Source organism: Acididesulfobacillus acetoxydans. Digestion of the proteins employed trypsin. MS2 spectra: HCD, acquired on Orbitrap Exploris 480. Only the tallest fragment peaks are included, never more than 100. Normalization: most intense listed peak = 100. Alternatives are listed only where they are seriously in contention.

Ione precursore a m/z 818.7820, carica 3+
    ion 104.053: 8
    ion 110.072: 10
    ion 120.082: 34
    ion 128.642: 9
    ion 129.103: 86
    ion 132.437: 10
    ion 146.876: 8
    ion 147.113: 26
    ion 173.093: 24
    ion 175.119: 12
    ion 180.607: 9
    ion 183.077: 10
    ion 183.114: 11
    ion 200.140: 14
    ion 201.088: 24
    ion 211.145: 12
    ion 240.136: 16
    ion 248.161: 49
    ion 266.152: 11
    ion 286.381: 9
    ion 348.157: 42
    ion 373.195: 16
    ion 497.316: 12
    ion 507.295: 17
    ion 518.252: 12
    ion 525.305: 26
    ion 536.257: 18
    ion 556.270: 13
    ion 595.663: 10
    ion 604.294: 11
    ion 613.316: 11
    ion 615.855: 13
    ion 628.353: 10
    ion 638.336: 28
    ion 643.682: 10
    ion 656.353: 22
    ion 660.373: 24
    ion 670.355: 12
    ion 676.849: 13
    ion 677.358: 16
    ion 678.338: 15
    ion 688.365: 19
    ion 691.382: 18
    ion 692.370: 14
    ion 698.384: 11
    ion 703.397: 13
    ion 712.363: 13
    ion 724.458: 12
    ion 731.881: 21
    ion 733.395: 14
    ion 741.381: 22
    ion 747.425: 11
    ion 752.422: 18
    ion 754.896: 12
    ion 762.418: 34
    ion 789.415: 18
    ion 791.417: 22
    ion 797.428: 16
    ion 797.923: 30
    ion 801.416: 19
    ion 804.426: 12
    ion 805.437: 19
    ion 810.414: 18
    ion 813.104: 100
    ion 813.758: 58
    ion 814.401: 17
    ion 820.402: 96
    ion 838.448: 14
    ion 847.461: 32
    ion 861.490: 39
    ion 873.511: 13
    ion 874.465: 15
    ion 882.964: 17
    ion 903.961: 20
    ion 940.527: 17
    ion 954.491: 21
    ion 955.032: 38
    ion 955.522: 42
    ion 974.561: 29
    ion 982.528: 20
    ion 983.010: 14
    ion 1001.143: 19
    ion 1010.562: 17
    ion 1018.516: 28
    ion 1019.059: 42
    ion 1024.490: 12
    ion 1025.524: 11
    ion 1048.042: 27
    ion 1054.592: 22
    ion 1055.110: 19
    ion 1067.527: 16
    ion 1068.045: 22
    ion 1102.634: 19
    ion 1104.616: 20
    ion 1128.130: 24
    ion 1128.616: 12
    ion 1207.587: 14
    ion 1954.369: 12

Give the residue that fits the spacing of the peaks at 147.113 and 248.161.
The step is 101.048; threonine (T) has residue mass 101.048 and matches it.

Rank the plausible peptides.
EAFAKYQEKEKQLVAAQMITK (near certain)

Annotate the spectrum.
147.113 y1, 248.161 y2, 691.382 y6, 762.418 y7, 861.490 y8, 1102.634 y10, 201.088 b2, 348.157 b3, 676.849 b11 2+, 797.428 b13 2+, 129.103 y1-H2O, 183.077 b2-H2O, 820.402 b7-H2O, 604.294 b10-NH3 2+, 731.881 b12-H2O 2+, 838.448 b14-NH3 2+, 173.093 a2, 813.104 parent-NH3 3+, 373.195 int. QMI, 104.053 imm M, 120.082 imm F, 797.923 b13 2+ isotope

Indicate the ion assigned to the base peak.
Peak at m/z 813.104, assigned parent-NH3 3+: the whole peptide after loss of ammonia.

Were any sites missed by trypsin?
3 in total, after K5, K9 and K11.

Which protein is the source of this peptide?
Control of competence regulator ComK, YlbF/YmcA (DEACI_0144, A0A8S0W1L7), residues 38 to 58.